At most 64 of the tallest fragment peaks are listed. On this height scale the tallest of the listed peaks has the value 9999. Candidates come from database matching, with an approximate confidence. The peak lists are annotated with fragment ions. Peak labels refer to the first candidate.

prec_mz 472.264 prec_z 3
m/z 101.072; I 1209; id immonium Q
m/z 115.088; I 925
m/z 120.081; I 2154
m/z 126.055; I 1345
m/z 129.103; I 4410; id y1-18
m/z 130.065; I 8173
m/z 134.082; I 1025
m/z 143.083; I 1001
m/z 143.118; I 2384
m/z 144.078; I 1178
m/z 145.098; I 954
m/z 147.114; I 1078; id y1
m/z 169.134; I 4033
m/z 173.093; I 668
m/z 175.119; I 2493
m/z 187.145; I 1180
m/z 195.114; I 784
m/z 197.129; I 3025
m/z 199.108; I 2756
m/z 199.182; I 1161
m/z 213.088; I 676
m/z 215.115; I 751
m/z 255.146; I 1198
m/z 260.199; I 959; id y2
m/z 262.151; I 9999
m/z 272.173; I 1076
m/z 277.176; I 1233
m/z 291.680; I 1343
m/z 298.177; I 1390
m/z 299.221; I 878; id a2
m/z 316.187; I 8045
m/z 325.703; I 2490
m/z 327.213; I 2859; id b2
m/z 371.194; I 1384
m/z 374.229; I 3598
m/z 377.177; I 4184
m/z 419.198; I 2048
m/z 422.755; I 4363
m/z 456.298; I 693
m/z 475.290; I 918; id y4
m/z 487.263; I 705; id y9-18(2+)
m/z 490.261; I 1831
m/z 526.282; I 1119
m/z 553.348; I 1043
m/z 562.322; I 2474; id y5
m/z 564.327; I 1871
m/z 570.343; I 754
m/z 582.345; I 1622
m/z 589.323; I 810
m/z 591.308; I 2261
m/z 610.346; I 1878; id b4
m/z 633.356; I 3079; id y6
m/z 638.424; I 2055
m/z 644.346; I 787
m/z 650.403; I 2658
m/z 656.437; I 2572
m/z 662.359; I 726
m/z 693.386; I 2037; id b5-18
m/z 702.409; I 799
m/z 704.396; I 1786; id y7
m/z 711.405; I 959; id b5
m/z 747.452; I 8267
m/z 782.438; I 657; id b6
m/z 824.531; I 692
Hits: {"(+57.02)-RIPWTAASSQLK": "unlikely, 35%", "anything else": "likely, 65%"}
Precursor neutral mass: 1413.770 Da

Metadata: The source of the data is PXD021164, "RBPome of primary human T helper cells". The sample material stems from Homo sapiens. Sample details: material: CD4+ T helper cells (TH0 culture); treatment: UV crosslinking; extract: oligo-dT RNA interactome capture eluate, RNase treated. The proteins were cleaved with trypsin. How were the spectra acquired? On Q Exactive HF, using HCD.